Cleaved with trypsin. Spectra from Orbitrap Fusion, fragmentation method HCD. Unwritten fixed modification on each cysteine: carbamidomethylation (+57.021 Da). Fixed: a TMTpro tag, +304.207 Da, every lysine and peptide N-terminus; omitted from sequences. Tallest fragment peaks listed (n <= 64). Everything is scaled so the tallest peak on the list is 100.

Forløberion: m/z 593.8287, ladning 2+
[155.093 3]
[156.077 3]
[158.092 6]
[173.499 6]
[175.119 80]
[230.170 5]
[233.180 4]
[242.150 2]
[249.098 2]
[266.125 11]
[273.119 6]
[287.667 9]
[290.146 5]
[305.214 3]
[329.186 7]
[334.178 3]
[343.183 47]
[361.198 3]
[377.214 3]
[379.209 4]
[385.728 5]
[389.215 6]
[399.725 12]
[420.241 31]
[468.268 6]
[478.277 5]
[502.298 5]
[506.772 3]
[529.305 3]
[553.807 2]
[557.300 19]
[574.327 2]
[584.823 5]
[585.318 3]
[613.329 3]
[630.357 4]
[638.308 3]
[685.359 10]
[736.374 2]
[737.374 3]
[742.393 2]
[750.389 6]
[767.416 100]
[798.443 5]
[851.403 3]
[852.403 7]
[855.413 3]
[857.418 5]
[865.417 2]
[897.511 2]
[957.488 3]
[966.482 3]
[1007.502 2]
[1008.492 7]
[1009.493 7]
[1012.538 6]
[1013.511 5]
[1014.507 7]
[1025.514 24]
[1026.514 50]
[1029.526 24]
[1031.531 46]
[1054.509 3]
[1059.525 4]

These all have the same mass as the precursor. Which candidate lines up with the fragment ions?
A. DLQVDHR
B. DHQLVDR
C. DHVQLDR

B. Matching b and y ions: 5 for A, 14 for B and 9 for C.

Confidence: 0.99
Identified fragments: 158.09: y1-NH3, 175.12: y1, 242.15: int QL, 266.13: int HQ, 273.12: y2-NH3, 290.15: y2, 305.21: cleaved tag, 379.21: int HQL, 389.22: y3, 399.73: b4^2, 420.24: b1, 478.28: int HQLV, 502.30: y4, 506.77: b6^2, 529.31: a2, 557.30: b2, 584.82: precursor-H2O^2, 585.32: precursor-NH3^2, 613.33: y5-NH3, 630.36: y5, 685.36: b3, 750.39: y6-NH3, 767.42: y6, 798.44: b4, 897.51: b5, 1012.54: b6